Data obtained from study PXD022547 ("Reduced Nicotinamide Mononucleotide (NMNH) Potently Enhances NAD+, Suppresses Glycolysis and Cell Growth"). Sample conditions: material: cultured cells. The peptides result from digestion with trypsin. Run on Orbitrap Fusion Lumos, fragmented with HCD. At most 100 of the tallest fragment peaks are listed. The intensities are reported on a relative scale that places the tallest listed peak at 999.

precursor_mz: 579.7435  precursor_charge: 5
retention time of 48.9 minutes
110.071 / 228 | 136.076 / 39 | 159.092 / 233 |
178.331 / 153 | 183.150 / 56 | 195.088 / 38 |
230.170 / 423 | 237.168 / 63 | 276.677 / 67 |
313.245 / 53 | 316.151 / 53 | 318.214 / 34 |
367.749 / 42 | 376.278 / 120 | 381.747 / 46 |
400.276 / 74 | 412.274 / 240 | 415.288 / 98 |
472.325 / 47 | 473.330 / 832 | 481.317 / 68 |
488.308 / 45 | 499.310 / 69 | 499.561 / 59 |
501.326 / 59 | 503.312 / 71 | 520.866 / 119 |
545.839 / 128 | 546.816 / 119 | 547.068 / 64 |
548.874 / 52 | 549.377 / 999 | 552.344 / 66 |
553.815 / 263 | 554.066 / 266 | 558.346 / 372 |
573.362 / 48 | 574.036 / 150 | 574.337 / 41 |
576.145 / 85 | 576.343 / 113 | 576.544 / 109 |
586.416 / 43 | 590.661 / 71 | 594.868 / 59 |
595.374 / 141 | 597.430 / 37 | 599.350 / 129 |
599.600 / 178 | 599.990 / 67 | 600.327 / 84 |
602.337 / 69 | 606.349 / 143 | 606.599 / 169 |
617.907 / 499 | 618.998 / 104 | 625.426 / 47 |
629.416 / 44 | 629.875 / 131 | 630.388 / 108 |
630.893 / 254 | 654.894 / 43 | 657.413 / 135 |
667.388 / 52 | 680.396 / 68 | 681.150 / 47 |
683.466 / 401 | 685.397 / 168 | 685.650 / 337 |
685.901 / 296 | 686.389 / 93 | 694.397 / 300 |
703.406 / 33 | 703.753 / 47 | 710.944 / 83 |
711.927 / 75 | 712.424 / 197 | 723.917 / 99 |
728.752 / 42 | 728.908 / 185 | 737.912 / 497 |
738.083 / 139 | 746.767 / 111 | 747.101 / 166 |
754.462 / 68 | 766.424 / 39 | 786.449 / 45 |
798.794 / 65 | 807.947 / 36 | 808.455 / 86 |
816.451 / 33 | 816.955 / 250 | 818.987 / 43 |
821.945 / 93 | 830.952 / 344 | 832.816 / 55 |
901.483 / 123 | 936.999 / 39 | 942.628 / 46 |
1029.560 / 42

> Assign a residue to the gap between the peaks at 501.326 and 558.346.
The gap equals 57.020 and corresponds to glycine (G), which has a residue mass of 57.021.

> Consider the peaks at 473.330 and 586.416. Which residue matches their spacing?
Between the peaks lies a gap of 113.086, matching leucine or isoleucine (L/I), for which the residue mass is 113.084.

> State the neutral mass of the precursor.
It comes to 2893.681 Da, via (m/z − 1.00728) × 5.

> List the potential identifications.
(+229.16)-GITGVEDK(+229.16)ESWHGK(+229.16)PLPK(+229.16)
How sure: 99%

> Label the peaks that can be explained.
y6++ at 549.38, y2 at 473.33, y7++ at 617.91, b10++ at 737.91, cleaved tag at 230.17, y4 at 683.47, b4 at 558.35, b11++ at 830.95, b9++ at 694.40, y7+++ at 412.27, imm(W) at 159.09, imm(H) at 110.07, b10-H2O++ at 728.91, b9-H2O++ at 685.40, y13+++ 13C at 747.10, b14+++ at 738.08, b5 at 657.41, b8++ at 629.88, b7 at 901.48, y1 at 376.28, y5++ at 520.87, parent-NH3^5 at 576.34, y13+++ at 746.77, parent-NH3^5 13C at 576.54, b13+++ at 619.00, internal-GK(+229.16) at 415.29, b11-H2O++ at 821.95, parent-H2O^5 at 576.15, b12+++ 13C at 600.33, y8++ at 710.94, b2 at 400.28, y9+++ at 503.31, internal-EDK(+229.16) at 602.34, y9++ at 754.46, b12+++ at 599.99, internal-HGK(+229.16) at 552.34, y15+++ at 798.79, y2++ at 237.17, b3 at 501.33, y12+++ at 703.75, internal-GK(+229.16)PL at 625.43, b6 at 786.45, a5 at 629.42, y3 at 586.42, y10++ at 818.99, internal-K(+229.16)ES at 574.34, internal-HG at 195.09

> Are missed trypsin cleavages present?
1, C-terminal to K8.

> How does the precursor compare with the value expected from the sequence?
Referenced to the computed m/z of 579.7440, the error is -0.9 ppm.

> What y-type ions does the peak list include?
y1, y2, y3, y4, y5, y6, y7, y8, y9, y10, y12, y13 and y15.